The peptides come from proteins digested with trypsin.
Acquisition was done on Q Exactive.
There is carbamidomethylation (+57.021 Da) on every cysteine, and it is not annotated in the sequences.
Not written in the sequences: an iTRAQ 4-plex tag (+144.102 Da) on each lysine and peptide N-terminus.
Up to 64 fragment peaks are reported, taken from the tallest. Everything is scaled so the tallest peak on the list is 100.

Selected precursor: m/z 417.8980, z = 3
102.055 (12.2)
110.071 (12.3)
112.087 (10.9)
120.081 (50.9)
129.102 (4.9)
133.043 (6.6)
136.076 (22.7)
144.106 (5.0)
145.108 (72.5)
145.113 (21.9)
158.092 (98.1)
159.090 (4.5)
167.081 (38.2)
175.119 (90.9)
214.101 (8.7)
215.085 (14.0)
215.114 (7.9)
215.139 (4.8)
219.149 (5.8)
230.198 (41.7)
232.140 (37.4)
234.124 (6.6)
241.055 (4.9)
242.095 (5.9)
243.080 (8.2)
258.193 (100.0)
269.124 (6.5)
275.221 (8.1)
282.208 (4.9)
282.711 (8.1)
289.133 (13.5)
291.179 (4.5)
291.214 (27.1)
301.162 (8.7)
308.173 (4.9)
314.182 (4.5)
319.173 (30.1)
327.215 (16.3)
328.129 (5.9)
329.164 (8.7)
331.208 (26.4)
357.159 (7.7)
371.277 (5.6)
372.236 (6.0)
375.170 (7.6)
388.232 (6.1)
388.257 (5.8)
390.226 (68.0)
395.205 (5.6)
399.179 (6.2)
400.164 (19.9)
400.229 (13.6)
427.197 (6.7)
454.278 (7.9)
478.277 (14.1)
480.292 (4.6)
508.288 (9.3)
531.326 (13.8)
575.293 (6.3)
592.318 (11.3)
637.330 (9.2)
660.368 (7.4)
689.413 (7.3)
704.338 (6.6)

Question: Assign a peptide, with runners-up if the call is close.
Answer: SSVLENFVGR (0.99)

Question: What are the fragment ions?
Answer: y1+ 175.119; y3+ 331.208; y4+ 478.277; y5+ 592.318; b1+ 232.140; b2+ 319.173; b4+ 531.326; b5+ 660.368; y1-NH3+ 158.092; y2-NH3+ 215.114; y3-NH3+ 314.182; y5-NH3+ 575.293; y6-NH3+ 704.338; b2-H2O+ 301.162; b3-H2O+ 400.229; a2+ 291.179; Imm-E 102.055; Imm-R-NH3 112.087; Imm-F 120.081; intact tag 145.108

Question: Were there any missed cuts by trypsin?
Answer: No missed sites.

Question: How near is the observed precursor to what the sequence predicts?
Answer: -1.5 ppm, based on a calculated m/z of 417.8986.